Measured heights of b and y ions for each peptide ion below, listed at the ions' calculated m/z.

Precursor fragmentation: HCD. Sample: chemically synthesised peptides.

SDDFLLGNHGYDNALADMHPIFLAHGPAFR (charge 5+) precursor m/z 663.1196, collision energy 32
175.119|1267 [y1],203.066|6879 [b2],245.642|244 [y4 2+],318.093|9999 [b3],342.682|4350 [y6 2+],378.201|738 [y7 2+],393.224|368 [y3],409.233|256 [y11 3+],
454.919|950 [y12 3+],465.162|2129 [b4],490.277|3764 [y4],498.599|703 [y13 3+],508.277|1081 [y9 2+],536.942|557 [y14 3+],547.299|9530 [y5],560.621|1214 [y15 3+],
564.819|386 [y10 2+],578.246|1106 [b5],598.315|1069 [y16 3+],613.346|8964 [y11 2+],681.875|2127 [y12 2+],684.358|6352 [y6],691.330|304 [b6],747.395|1288 [y13 2+],
755.395|2484 [y7],771.713|607 [y21 3+],804.909|2644 [y14 2+],817.399|1014 [y22 3+],840.427|5283 [y15 2+],855.413|297 [y23 3+],868.479|1092 [y8],874.420|1094 [y24 3+],
896.969|1919 [y16 2+],912.115|1711 [y25 3+],932.488|516 [y17 2+],949.810|399 [y26 3+],1015.547|1584 [y9],1047.023|703 [y19 2+],1157.065|580 [y21 2+],1225.684|4284 [y11]

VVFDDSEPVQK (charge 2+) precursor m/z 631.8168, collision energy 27
147.113|330 [y1],199.144|3925 [b2],275.171|373 [y2],346.213|293 [b3],374.240|87 [y3],401.701|28 [y7 2+],459.214|25 [y8 2+],461.239|133 [b4],
471.293|3003 [y4],532.748|1463 [y9 2+],582.283|238 [y10 2+],600.335|346 [y5],663.298|40 [b6],687.367|1227 [y6],792.341|132 [b7],802.394|2175 [y7],
889.394|53 [b8],917.421|3564 [y8],988.462|36 [b9],1064.490|9999 [y9],1116.521|47 [b10],1163.558|541 [y10]

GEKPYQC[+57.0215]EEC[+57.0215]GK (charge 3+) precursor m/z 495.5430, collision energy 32
147.113|2130 [y1],187.071|4421 [b2],204.134|3964 [y2],288.145|496 [b5 2+],315.166|861 [b3],352.174|1459 [b6 2+],364.165|6337 [y3],391.644|1775 [y6 2+],
412.219|583 [b4],493.208|6786 [y4],575.282|4768 [b5],585.731|2546 [y9 2+],622.250|5776 [y5],649.779|7236 [y10 2+],703.341|1677 [b6],782.281|9999 [y6],
1073.403|546 [y8]

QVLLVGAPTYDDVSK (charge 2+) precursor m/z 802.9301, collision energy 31
147.113|300 [y1],228.134|5883 [b2],234.145|991 [y2],333.213|645 [y3],341.218|7206 [b3],448.240|1557 [y4],454.302|2785 [b4],462.719|382 [y8 2+],
498.238|72 [y9 2+],553.371|482 [b5],563.267|1306 [y5],610.392|211 [b6],681.429|156 [b7],726.330|977 [y6],827.378|327 [y7],924.431|7685 [y8],
995.468|1658 [y9],1052.490|9999 [y10],1151.558|4970 [y11],1264.642|2224 [y12],1377.726|1889 [y13],1476.794|46 [y14]

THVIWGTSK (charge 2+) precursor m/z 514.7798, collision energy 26
147.113|329 [y1],234.145|467 [y2],239.114|7294 [b2],335.193|229 [y3],338.182|3259 [b3],392.214|788 [y4],451.266|791 [b4],464.256|3662 [y8 2+],
578.293|1781 [y5],637.346|324 [b5],691.377|4357 [y6],694.367|161 [b6],790.446|9999 [y7],795.415|178 [b7],882.447|138 [b8]

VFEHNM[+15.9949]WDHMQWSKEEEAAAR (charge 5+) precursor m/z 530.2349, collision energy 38
175.119|8188 [y1],246.156|2291 [y2],317.193|4326 [y3],388.230|9999 [y4],452.230|1096 [y8 2+],513.246|534 [b4],517.273|6943 [y5],646.315|8256 [y6],
775.358|8124 [y7],903.453|2423 [y8],990.485|4074 [y9],1176.564|1023 [y10]

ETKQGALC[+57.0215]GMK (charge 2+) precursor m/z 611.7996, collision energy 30
147.113|1659 [y1],278.153|659 [y2],335.175|1863 [y3],487.251|1074 [b4],495.205|2678 [y4],496.754|5302 [y9 2+],547.278|2651 [y10 2+],608.289|1892 [y5],
679.327|1360 [y6],736.348|9999 [y7],864.407|6635 [y8],992.502|1494 [y9],1076.486|205 [b10]

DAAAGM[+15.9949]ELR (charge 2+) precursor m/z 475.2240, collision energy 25
175.119|2058 [y1],187.071|6601 [b2],258.108|6547 [b3],282.644|203 [y4 2+],288.203|508 [y2],311.155|723 [y5 2+],329.146|1651 [b4],346.673|1628 [y6 2+],
382.192|4638 [y7 2+],417.246|1272 [y3],417.711|320 [y8 2+],564.281|865 [y4],621.302|9999 [y5],692.340|8490 [y6],763.377|4763 [y7]

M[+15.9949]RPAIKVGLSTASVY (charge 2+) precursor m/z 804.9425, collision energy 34
182.081|2082 [y1],281.150|1688 [y2],304.144|3689 [b2],406.744|593 [b7 2+],435.255|808 [b8 2+],472.234|1327 [b4],491.797|676 [b9 2+],535.313|994 [b10 2+],
585.318|9999 [b5],585.837|796 [b11 2+],621.355|785 [b12 2+],653.374|199 [y13 2+],664.871|1752 [b13 2+],713.413|2553 [b6],714.406|987 [b14 2+],812.481|2484 [b7],
869.503|1077 [b8],982.587|1388 [b9],1024.567|341 [y10],1069.619|634 [b10],1241.703|373 [b12],1305.741|279 [y13],1328.735|202 [b13]

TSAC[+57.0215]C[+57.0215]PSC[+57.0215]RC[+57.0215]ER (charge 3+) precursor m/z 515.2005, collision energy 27
175.119|85 [y1],189.087|1365 [b2],260.124|63 [b3],420.155|100 [b4],434.182|33 [y6 2+],482.708|1349 [y7 2+],562.723|2062 [y8 2+],642.739|4787 [y9 2+],
678.257|9999 [y10 2+],721.773|3337 [y11 2+]

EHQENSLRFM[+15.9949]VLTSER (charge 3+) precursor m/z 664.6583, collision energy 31
175.119|7553 [y1],267.109|9120 [b2],395.167|1684 [b3],492.241|1456 [y4],577.803|618 [y9 2+],605.325|1770 [y5],634.345|985 [y10 2+],677.861|2118 [y11 2+],
704.394|1058 [y6],734.882|2600 [y12 2+],799.404|7660 [y13 2+],863.433|9999 [y14 2+],1154.599|785 [y9]

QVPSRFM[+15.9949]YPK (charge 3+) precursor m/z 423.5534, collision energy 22
147.113|90 [y1],228.134|536 [b2],244.166|226 [y2],325.187|12 [b3],407.229|59 [y3],412.219|34 [b4],429.221|66 [y6 2+],472.737|540 [y7 2+],
513.247|98 [b8 2+],521.263|9999 [y8 2+],561.774|125 [b9 2+],570.797|160 [y9 2+],701.333|32 [y5],944.466|19 [y7]

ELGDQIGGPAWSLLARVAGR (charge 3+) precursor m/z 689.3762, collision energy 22
175.119|33 [y1],243.134|418 [b2],300.155|51 [b3],371.738|47 [y7 2+],415.182|190 [b4],471.796|129 [y9 2+],543.241|370 [b5],564.835|102 [y10 2+],
648.880|535 [y12 2+],656.325|736 [b6],677.391|1738 [y13 2+],705.902|9999 [y14 2+],713.346|137 [b7],762.444|2167 [y15 2+],826.473|721 [y16 2+],883.987|211 [y17 2+],
912.497|1376 [y18 2+]